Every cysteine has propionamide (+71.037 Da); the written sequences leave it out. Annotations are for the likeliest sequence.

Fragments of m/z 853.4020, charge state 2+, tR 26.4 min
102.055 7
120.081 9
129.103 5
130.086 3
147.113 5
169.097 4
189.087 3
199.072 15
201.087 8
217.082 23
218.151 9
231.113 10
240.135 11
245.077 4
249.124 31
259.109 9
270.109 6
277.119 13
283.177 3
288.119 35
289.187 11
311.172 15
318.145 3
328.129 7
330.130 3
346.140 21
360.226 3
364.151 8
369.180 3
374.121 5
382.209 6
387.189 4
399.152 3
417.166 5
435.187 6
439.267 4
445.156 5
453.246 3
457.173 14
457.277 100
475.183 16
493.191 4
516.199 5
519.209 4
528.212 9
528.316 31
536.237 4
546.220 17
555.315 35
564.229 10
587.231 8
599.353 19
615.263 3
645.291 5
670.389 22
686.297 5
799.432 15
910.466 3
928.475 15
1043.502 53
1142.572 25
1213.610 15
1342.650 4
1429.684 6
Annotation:
y1 147.113
y2 218.151
y3 289.187
y4 360.226
y5 457.277
y6 528.316
y7 599.353
y8 670.389
y9 799.432
y10 928.475
y11 1043.502
y12 1142.572
y13 1213.610
y14 1342.650
y15 1429.684
b2 277.119
b3 364.151
b4 493.191
b5 564.229
y1-18 129.103
y1-17 130.086
y10-18 910.466
b2-18 259.109
b3-18 346.140
b4-18 475.183
b5-18 546.220
b6-18 645.291
a1 102.055
a2 249.124
a5 536.237
int(AP) 169.097
int(SE-28) 189.087
int(SE-18) 199.072
int(EA) 201.087
int(SE) 217.082
int(AAP) 240.135
int(DE) 245.077
int(SEA-18) 270.109
int(SEA) 288.119
int(AAAP) 311.172
int(EEA) 330.130
int(DEE) 374.121
int(SEAV) 387.189
int(FSEA) 435.187
int(DEEA) 445.156
F immonium 120.081
Peptide candidates:
  EFSEAVDEEAAAPAAAK - 99%
Modifications: none | Calculated mass: 1704.7843 Da | Matched intensity: 83% | Bonds covered: 15 of 16 | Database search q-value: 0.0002 | Observed mass: 1704.789 Da | Order not fixed by the main ion series: E1-F2

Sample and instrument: Enzyme: trypsin. Instrument for these spectra: Q Exactive.